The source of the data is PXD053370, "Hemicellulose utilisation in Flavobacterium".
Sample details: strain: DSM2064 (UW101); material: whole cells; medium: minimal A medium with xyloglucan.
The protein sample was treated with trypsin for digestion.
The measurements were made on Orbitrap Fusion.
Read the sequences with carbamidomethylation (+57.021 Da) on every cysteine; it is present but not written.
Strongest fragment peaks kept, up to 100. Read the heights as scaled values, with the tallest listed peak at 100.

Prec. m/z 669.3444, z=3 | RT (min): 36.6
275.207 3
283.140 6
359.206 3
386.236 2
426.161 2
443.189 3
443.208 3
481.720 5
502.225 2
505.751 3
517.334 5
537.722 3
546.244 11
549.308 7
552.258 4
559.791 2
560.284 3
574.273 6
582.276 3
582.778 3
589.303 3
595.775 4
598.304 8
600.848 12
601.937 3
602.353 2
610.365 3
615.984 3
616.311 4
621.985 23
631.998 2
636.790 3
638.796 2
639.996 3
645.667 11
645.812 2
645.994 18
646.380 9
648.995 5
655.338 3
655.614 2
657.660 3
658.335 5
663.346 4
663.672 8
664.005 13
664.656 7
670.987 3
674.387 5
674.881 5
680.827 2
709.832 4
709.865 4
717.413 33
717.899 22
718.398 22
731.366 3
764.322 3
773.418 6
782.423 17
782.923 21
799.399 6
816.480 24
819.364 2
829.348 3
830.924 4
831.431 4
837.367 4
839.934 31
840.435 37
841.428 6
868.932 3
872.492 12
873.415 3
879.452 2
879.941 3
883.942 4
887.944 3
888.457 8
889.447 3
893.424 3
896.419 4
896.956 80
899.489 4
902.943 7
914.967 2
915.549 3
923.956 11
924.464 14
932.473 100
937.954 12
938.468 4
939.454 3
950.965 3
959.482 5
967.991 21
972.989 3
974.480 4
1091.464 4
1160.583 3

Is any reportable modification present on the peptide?
No reportable modification.

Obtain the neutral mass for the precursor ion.
2005.011 Da [(m/z − 1.00728) × 3].

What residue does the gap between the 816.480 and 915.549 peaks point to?
Measured gap 99.069 versus residue mass 99.068: a match to valine (V).

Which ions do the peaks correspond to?
y2 +KK at 275.207 | y4 +IE at 517.334 | y5 +E at 646.380 | y6 +A at 717.413 | y6^2 at 359.206 | y7 +V at 816.480 | y8 +V at 915.549 | y10^2 +RE at 600.848 | y11^2 +F at 674.387 | y12^2 +S at 717.899 | y13^2 +E at 782.423 | y14^2 +D at 839.934 | y15^2 +N at 896.956 | y15^3 at 598.304 | y16^2 +A at 932.473 | y16^3 at 621.985 | y17^2 +A at 967.991 | y17^3 at 645.667 | b5 at 443.189 | b9^2 at 481.720 | b10 +E at 1091.464 | b10^2 at 546.244 | b11^2 +V at 595.775 | b13^2 +VA at 680.827 | y3-H2O at 386.236 | y13-H2O^2 at 773.418 | y14-H2O^2 at 830.924 | y15-H2O^2 at 887.944 | y16-NH3^2 at 923.956 | y17-NH3^2 at 959.482 | b5-NH3 at 426.161 | b10-NH3^2 at 537.722 | b12-NH3^2 at 636.790 | prec-H2O^3 at 663.346 | prec-NH3^3 at 663.672 | prec-NH3^3 isotope at 664.005 | y12^2 isotope at 718.398 | y13^2 isotope at 782.923 | y14-H2O^2 isotope at 831.431 | y14^2 isotope at 840.435 | y16-NH3^2 isotope at 924.464

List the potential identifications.
AAANDESFREVVAEIEKK
ID confidence: 0.99